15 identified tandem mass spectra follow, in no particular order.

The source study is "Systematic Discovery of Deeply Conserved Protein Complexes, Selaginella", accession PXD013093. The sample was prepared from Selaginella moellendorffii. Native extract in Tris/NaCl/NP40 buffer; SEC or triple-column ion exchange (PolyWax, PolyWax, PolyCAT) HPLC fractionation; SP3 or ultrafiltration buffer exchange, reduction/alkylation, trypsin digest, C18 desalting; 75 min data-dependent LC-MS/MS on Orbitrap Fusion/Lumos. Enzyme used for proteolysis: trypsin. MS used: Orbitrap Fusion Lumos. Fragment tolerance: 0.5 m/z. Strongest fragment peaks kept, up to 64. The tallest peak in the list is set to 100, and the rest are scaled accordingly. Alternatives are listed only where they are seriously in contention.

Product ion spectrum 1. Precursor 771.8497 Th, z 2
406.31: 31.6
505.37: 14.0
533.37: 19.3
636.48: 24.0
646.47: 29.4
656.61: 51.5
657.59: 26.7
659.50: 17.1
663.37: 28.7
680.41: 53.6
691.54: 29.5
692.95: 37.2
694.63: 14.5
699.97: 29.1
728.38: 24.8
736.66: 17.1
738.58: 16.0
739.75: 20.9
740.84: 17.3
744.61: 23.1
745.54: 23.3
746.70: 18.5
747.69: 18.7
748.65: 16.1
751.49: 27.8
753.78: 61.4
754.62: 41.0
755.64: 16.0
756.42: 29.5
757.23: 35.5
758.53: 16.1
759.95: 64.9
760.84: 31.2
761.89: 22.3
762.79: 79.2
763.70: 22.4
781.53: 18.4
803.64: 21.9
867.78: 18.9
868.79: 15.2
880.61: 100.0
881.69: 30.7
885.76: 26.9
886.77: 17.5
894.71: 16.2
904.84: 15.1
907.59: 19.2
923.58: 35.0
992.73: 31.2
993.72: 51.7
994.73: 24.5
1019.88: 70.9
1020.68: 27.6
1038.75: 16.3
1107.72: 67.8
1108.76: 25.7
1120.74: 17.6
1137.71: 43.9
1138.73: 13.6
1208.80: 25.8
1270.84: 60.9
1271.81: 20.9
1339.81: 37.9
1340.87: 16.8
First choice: SGQYNLDEMVAMGK (99%)
Modifications: none
Theoretical neutral mass: 1541.6854 Da
Explained intensity: 41%
Species: Selaginella moellendorffii
Identified fragments: {"y4": 406.31, "y5": 505.37, "b5-NH3": 533.37, "y6": 636.48, "b6-NH3": 646.47, "b6": 663.37, "p-H2O++": 762.79, "y8": 880.61, "y8 isotope": 881.69, "b8": 907.59, "y9": 993.72, "y9 isotope": 994.73, "b9": 1038.75, "y10": 1107.72, "y10 isotope": 1108.76, "b10-NH3": 1120.74, "b10": 1137.71, "b10 isotope": 1138.73, "b11": 1208.80, "y11": 1270.84, "y11 isotope": 1271.81, "b12": 1339.81, "b12 isotope": 1340.87}

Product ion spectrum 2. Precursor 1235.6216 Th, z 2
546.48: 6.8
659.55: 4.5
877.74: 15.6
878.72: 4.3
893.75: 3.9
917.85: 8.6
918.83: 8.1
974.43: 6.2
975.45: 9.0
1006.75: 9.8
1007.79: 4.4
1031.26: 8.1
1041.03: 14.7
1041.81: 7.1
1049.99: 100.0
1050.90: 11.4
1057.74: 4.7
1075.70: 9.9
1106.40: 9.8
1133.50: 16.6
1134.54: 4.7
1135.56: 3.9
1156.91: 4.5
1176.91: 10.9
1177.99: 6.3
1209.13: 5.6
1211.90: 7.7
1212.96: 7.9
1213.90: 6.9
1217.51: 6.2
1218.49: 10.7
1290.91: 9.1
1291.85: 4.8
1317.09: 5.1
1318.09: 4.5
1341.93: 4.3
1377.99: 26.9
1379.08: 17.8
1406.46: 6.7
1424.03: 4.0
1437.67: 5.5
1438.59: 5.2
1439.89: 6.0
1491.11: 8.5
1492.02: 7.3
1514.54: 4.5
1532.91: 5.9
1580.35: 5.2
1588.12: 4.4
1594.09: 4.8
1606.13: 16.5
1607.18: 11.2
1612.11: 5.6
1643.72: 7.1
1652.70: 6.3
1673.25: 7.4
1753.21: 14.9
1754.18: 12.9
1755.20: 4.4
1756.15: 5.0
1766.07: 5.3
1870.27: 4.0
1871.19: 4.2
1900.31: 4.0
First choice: ASTIPTFFDISNGLEGSLSSALDK (99%)
Modifications: none
Theoretical neutral mass: 2469.2275 Da
Explained intensity: 54%
Identified fragments: {"y9": 877.74, "y9 isotope": 878.72, "y10": 1006.75, "y10 isotope": 1007.79, "y20++": 1049.99, "b10-H2O": 1075.70, "y21++": 1106.40, "y22++": 1156.91, "y12": 1176.91, "y12 isotope": 1177.99, "y13": 1290.91, "y13 isotope": 1291.85, "y14": 1377.99, "y14 isotope": 1379.08, "y15": 1491.11, "y15 isotope": 1492.02, "y16-H2O": 1588.12, "b15": 1594.09, "y16": 1606.13, "y16 isotope": 1607.18, "y17": 1753.21, "y17 isotope": 1754.18, "y18": 1900.31}

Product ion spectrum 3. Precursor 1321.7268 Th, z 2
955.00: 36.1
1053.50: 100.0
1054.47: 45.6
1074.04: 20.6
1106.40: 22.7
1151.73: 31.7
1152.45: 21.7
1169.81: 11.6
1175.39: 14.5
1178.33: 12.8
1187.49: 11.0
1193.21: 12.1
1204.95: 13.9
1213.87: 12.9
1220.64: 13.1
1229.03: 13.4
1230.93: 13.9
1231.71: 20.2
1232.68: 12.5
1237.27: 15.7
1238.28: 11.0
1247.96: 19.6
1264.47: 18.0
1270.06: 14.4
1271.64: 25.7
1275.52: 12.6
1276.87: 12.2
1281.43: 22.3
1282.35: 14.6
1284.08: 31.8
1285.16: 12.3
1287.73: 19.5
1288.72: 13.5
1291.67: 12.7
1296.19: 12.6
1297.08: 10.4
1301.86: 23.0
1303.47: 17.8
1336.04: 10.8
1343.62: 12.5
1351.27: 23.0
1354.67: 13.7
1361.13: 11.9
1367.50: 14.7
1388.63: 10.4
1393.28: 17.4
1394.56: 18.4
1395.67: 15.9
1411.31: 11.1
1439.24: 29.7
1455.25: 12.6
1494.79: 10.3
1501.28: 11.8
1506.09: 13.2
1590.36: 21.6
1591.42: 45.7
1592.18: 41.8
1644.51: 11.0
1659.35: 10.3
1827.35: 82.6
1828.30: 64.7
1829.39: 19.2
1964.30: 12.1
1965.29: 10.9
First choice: [+42.0106]-ALNPQLHPSGFPLPFVNEVLALAR (90%)
Modifications: acetylation on the N-terminus
Theoretical neutral mass: 2641.4380 Da
Explained intensity: 21%
Species: Selaginella moellendorffii
Identified fragments: {"y21++": 1151.73, "b11": 1204.95, "y11": 1229.03, "b12": 1301.86, "y13": 1439.24, "y17": 1827.35, "y17 isotope": 1828.30, "y18": 1964.30, "y18 isotope": 1965.29}

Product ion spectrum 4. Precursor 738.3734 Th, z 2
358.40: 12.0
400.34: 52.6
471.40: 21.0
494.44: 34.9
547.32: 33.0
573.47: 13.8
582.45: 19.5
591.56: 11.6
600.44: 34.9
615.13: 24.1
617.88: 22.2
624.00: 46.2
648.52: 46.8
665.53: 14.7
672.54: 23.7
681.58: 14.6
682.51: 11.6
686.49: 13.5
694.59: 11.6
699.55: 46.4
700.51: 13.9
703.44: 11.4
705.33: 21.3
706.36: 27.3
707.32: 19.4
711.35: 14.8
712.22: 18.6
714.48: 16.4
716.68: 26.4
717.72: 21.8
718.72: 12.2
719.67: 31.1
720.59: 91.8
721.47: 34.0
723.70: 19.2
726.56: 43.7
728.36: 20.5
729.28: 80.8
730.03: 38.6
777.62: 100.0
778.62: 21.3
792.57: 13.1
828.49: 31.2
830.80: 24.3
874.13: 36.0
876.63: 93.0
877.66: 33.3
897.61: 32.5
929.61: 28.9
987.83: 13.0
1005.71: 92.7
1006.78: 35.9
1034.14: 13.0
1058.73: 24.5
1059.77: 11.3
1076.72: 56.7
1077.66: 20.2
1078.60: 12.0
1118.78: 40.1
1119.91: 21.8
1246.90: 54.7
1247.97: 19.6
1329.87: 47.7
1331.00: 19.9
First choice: TQQLEVETM[+15.9949]PGVK (99%)
Modifications: oxidation on M9
Theoretical neutral mass: 1474.7337 Da
Explained intensity: 60%
Identified fragments: {"b3": 358.40, "y4": 400.34, "b4": 471.40, "y5": 547.32, "b5-H2O": 582.45, "b5": 600.44, "y11++": 624.00, "y6": 648.52, "b6-H2O": 681.58, "b6": 699.55, "b6 isotope": 700.51, "p-H2O++": 729.28, "y7": 777.62, "y7 isotope": 778.62, "b7": 828.49, "y8": 876.63, "y8 isotope": 877.66, "b8": 929.61, "y9": 1005.71, "y9 isotope": 1006.78, "b9-H2O": 1058.73, "b9-H2O isotope": 1059.77, "b9": 1076.72, "b9 isotope": 1077.66, "y10": 1118.78, "y10 isotope": 1119.91, "y11": 1246.90, "y11 isotope": 1247.97, "b12": 1329.87, "b12 isotope": 1331.00}

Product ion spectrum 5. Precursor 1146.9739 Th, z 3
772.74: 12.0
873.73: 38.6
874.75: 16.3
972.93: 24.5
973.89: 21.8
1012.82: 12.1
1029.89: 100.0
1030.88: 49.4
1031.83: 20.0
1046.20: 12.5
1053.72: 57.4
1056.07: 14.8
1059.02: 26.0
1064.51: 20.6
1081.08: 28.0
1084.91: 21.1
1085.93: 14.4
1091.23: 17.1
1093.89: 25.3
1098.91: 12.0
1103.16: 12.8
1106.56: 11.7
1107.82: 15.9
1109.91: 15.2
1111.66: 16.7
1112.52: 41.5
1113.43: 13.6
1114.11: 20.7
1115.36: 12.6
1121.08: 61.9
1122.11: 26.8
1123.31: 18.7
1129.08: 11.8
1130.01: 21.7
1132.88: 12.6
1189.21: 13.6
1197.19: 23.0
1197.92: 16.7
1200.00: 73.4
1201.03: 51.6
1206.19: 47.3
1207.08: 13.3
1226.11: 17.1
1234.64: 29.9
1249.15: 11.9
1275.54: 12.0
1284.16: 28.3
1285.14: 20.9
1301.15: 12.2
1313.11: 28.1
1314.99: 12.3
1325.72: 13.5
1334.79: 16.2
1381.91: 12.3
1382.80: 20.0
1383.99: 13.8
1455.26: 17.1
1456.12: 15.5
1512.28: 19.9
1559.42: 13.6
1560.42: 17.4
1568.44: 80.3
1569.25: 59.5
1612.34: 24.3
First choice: KTNVLDVTNVGASVVDNTADLLGLGVTLQLISAK (90%)
Modifications: none
Theoretical neutral mass: 3437.8981 Da
Explained intensity: 39%
Identified fragments: {"y7": 772.74, "y8": 873.73, "y8 isotope": 874.75, "y9": 972.93, "y10": 1029.89, "y10 isotope": 1030.88, "b21++": 1064.51, "b10": 1084.91, "b10 isotope": 1085.93, "b22++": 1121.08, "y12": 1200.00, "y12 isotope": 1201.03, "b25++": 1234.64, "b26++": 1284.16, "y13": 1313.11, "b14-NH3 or b28-H2O++": 1381.91, "b29++": 1455.26, "y16": 1612.34}

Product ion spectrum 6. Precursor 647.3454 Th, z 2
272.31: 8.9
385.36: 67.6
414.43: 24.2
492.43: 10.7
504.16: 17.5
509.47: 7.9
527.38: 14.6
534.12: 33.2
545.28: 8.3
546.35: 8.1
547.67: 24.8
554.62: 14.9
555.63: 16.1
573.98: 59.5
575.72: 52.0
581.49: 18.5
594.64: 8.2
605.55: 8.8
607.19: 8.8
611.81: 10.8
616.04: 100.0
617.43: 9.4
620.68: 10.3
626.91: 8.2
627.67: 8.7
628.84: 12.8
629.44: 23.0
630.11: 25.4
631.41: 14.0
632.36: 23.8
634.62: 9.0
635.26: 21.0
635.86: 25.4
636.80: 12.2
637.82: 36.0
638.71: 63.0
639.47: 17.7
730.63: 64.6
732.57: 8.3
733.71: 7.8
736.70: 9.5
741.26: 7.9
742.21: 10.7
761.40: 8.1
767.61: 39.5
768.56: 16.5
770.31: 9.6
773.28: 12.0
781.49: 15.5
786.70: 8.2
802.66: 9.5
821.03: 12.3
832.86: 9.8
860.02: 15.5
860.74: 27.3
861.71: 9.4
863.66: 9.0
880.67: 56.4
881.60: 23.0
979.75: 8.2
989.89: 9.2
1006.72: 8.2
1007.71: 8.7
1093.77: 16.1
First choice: SINVIQFDTTR (99%)
Modifications: none
Theoretical neutral mass: 1292.6725 Da
Explained intensity: 25%
Identified fragments: {"b4": 414.43, "y4": 492.43, "b5-H2O": 509.47, "y9++": 547.67, "p-H2O++": 638.71, "y5": 639.47, "y6": 767.61, "y6 isotope": 768.56, "b7": 802.66, "y7": 880.67, "y7 isotope": 881.60, "y8": 979.75, "y9": 1093.77}

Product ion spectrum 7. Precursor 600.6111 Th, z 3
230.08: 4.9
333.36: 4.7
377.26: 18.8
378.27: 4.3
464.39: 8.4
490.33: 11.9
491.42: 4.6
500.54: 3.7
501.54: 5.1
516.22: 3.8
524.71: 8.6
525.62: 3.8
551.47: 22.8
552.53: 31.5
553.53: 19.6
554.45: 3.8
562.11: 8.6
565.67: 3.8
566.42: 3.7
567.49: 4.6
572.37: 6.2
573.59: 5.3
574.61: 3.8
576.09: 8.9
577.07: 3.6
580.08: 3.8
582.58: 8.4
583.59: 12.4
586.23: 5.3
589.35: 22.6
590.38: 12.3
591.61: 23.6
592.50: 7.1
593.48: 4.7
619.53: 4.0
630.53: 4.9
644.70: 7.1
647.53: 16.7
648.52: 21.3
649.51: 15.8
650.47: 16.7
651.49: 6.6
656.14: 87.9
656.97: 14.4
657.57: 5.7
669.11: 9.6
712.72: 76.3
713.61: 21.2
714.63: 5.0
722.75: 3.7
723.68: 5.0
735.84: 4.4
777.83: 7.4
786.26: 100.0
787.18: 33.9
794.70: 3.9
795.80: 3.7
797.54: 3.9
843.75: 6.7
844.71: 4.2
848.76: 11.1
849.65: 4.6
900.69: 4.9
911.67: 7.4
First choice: NDFIVYHNFGEMSAR (99%)
Modifications: none
Theoretical neutral mass: 1798.8097 Da
Explained intensity: 49%
Identified fragments: {"b2": 230.08, "y3": 333.36, "b3": 377.26, "b3 isotope": 378.27, "y4": 464.39, "b4": 490.33, "b4 isotope": 491.42, "y9++ or y13+++": 524.71, "b5-NH3": 572.37, "b9++": 576.09, "b5": 589.35, "y6": 650.47, "y6 isotope": 651.49, "y11++": 656.14, "b11++": 669.11, "y12++": 712.72, "y13++": 786.26, "y7": 797.54}

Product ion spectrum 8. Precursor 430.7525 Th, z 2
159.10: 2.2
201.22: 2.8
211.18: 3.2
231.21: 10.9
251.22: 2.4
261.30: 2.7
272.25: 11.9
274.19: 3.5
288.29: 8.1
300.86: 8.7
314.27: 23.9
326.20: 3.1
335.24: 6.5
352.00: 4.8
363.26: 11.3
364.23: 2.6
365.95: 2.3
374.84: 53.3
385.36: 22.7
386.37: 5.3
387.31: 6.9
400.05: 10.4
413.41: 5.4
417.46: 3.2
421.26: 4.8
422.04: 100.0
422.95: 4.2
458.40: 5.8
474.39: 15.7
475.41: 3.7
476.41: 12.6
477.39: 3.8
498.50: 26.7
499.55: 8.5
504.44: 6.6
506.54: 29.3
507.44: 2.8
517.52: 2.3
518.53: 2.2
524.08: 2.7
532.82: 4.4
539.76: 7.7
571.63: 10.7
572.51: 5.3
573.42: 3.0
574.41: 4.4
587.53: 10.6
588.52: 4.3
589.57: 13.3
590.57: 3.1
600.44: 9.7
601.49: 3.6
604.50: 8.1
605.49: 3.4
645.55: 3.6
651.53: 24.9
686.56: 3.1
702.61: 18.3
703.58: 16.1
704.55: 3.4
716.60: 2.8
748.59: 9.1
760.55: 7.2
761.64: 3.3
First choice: GTGFLLPR (99%)
Modifications: none
Theoretical neutral mass: 859.4916 Da
Explained intensity: 40%
Identified fragments: {"y2": 272.25, "b4": 363.26, "b4 isotope": 364.23, "y3": 385.36, "y3 isotope": 386.37, "p-H2O++": 422.04, "b5-H2O": 458.40, "b5": 476.41, "b5 isotope": 477.39, "y4": 498.50, "y4 isotope": 499.55, "b6": 589.57, "b6 isotope": 590.57, "y5": 645.55, "b7": 686.56, "y6": 702.61}

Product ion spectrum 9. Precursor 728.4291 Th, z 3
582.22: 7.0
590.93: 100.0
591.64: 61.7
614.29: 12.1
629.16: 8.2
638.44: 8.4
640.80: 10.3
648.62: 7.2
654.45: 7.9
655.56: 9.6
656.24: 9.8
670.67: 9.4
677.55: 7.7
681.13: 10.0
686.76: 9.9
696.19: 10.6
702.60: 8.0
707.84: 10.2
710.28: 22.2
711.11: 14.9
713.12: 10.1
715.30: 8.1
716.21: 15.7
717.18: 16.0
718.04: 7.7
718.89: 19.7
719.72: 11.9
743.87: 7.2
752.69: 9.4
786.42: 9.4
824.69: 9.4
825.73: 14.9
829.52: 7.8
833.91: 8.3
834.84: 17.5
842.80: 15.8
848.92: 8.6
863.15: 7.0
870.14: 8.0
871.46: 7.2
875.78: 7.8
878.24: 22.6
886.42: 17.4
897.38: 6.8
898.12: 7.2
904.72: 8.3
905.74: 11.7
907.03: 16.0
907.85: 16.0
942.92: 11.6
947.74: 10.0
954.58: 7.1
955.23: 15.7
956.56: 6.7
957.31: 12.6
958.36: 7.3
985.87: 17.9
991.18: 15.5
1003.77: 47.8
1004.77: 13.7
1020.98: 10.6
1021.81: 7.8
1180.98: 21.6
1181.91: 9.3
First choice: DALLSLGYAVPPSVLQILVSK (90%)
Modifications: none
Theoretical neutral mass: 2182.2613 Da
Explained intensity: 22%
Identified fragments: {"y11++": 590.93, "y16++": 842.80, "b9-H2O or y17++": 886.42, "b10": 1003.77, "b10 isotope": 1004.77}

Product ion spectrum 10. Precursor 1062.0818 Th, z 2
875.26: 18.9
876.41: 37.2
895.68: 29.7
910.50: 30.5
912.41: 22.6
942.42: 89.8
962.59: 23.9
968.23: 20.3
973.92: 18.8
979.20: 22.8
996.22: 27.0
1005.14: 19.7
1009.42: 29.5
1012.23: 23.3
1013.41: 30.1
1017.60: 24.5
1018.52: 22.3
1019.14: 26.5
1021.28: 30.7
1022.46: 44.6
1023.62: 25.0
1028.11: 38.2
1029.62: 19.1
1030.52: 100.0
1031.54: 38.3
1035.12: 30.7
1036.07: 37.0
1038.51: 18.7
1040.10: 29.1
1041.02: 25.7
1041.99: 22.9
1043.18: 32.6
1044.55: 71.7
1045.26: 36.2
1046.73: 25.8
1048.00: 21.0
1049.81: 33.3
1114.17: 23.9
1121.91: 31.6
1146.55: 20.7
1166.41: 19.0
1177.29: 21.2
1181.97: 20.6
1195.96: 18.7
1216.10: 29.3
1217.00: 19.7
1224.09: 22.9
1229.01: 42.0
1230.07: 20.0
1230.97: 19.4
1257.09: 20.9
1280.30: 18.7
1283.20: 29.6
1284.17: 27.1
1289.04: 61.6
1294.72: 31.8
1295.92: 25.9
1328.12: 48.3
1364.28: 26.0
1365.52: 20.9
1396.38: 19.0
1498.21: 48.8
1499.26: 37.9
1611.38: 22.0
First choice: [+42.0106]-M[+15.9949]DAHLGLVTNAISAVQAILK (99%)
Modifications: acetylation on the N-terminus and oxidation on M1
Theoretical neutral mass: 2122.1456 Da
Explained intensity: 18%
Identified fragments: {"b8": 895.68, "y18++": 910.50, "b11": 1181.97, "y12": 1229.01, "y12 isotope": 1230.07, "b12": 1294.72, "b12 isotope": 1295.92, "y13": 1328.12, "y15": 1498.21, "y15 isotope": 1499.26, "y16": 1611.38}

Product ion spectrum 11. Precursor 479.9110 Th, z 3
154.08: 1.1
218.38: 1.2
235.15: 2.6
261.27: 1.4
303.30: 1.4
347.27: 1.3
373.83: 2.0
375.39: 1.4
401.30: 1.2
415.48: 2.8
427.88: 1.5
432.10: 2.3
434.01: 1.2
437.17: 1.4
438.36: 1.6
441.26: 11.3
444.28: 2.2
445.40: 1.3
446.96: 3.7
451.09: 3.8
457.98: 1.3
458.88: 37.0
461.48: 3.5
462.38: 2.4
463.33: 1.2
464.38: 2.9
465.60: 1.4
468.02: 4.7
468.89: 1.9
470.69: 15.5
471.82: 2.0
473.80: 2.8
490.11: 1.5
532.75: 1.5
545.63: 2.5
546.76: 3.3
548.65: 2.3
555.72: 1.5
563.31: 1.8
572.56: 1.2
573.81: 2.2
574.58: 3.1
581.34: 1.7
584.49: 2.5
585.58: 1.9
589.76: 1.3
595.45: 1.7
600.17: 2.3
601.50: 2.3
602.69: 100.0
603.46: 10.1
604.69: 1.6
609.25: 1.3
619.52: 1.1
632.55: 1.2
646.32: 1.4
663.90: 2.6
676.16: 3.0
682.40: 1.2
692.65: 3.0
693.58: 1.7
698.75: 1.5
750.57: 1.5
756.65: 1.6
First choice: SM[+15.9949]GGIFHFLEGVK (99%)
Modifications: oxidation on M2
Theoretical neutral mass: 1436.7122 Da
Explained intensity: 39%
Species: Selaginella moellendorffii
Identified fragments: {"b2": 235.15, "b7++": 373.83, "b5-H2O": 444.28, "y11++": 602.69, "y12++": 676.16, "y6": 692.65, "y6 isotope": 693.58}

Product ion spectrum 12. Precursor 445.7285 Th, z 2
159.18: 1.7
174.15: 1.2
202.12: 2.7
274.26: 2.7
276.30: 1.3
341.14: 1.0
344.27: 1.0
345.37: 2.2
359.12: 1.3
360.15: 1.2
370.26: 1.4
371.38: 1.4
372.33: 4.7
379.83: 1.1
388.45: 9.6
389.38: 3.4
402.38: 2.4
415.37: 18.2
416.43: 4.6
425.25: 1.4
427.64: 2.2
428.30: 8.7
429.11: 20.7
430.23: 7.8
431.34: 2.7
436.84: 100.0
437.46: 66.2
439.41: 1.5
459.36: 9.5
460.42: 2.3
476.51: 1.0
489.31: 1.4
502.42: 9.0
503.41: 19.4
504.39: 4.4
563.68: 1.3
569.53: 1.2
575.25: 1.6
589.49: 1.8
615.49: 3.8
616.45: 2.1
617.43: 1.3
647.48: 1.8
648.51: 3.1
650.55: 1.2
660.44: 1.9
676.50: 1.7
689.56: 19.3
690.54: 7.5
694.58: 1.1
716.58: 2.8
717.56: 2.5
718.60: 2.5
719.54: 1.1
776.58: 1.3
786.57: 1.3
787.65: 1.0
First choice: NSWTQVR (99%)
Modifications: none
Theoretical neutral mass: 889.4406 Da
Explained intensity: 46%
Identified fragments: {"b2": 202.12, "y2": 274.26, "y5++": 345.37, "b3": 388.45, "b3 isotope": 389.38, "y3": 402.38, "p-H2O++": 436.84, "y4": 503.41, "y4 isotope": 504.39, "y5": 689.56, "y5 isotope": 690.54, "b6": 716.58}

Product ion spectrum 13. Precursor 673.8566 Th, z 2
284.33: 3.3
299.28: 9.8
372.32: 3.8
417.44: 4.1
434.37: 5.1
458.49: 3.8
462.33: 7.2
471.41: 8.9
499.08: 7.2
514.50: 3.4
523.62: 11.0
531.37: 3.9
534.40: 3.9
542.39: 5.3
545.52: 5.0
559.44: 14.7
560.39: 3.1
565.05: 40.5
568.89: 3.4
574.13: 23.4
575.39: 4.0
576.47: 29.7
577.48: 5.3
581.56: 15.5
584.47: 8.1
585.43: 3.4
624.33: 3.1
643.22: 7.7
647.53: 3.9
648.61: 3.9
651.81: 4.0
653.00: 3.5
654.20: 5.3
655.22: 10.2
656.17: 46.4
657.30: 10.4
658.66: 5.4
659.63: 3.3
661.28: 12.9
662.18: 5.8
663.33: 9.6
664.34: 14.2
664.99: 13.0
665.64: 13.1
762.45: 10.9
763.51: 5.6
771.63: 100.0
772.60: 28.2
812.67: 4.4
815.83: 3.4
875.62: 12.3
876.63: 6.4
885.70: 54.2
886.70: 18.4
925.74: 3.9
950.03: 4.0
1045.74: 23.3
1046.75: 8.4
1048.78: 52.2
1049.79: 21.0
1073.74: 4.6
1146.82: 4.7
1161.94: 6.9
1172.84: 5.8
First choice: ANIYNPESAIVR (99%)
Modifications: none
Theoretical neutral mass: 1345.6990 Da
Explained intensity: 53%
Species: Selaginella moellendorffii
Identified fragments: {"b3": 299.28, "y4": 458.49, "b4": 462.33, "y5": 545.52, "b5-NH3": 559.44, "b5-NH3 isotope": 560.39, "b5": 576.47, "b5 isotope": 577.48, "y10++": 581.56, "p-H2O++": 664.99, "y7": 771.63, "y7 isotope": 772.60, "y8": 885.70, "y8 isotope": 886.70, "a10": 1045.74, "y9": 1048.78, "y9 isotope": 1049.79, "b10": 1073.74, "y10": 1161.94, "b11": 1172.84}

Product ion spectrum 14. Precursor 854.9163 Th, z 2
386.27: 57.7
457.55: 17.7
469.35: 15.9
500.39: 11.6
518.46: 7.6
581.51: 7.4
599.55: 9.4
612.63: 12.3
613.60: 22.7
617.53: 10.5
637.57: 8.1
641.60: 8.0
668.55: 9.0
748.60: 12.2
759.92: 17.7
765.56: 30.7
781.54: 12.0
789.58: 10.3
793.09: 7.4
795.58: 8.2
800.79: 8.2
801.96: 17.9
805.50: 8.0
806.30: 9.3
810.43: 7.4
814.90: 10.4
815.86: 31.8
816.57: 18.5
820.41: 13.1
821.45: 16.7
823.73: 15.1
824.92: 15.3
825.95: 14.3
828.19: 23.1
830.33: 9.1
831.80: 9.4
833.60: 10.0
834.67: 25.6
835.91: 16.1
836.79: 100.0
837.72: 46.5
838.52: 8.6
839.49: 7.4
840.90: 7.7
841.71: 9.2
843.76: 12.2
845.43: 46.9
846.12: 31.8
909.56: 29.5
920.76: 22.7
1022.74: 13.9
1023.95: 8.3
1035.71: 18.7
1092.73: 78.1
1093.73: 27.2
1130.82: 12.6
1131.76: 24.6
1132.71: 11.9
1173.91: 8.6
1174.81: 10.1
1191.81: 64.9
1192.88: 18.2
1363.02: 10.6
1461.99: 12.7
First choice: DSTTIVGDGSTQEAVTK (90%)
Modifications: none
Theoretical neutral mass: 1707.8163 Da
Explained intensity: 28%
Identified fragments: {"b5-H2O": 500.39, "b5": 518.46, "b6-H2O": 599.55, "b6": 617.53, "b8": 789.58, "p-H2O++": 845.43, "y9": 920.76, "y10": 1035.71, "y11": 1092.73, "y11 isotope": 1093.73, "y12": 1191.81, "y12 isotope": 1192.88, "b15": 1461.99}

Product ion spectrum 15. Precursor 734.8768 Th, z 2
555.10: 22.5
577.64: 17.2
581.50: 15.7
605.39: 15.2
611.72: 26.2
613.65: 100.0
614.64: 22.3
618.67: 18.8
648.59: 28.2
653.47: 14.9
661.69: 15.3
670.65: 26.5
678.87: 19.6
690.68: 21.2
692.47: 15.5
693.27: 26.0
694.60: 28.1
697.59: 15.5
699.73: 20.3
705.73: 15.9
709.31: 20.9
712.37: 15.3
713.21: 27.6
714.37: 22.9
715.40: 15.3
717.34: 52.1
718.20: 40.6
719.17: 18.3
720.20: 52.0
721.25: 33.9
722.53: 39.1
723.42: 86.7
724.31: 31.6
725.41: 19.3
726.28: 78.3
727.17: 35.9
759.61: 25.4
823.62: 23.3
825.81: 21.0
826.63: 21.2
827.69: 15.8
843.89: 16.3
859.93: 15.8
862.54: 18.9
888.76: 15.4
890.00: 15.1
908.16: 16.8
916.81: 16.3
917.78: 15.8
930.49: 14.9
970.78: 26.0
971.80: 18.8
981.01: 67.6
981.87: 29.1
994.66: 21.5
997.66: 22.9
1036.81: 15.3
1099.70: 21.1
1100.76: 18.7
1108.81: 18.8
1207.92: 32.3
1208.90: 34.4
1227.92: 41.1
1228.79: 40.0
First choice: LKQEFELFGDSR (90%)
Modifications: none
Theoretical neutral mass: 1467.7358 Da
Explained intensity: 21%
Identified fragments: {"y5": 581.50, "a5": 618.67, "y6": 694.60, "p-H2O++": 726.28, "y7": 823.62, "b7": 888.76, "y8": 970.78, "y8 isotope": 971.80, "y9": 1099.70, "b10": 1207.92, "y10": 1227.92, "y10 isotope": 1228.79}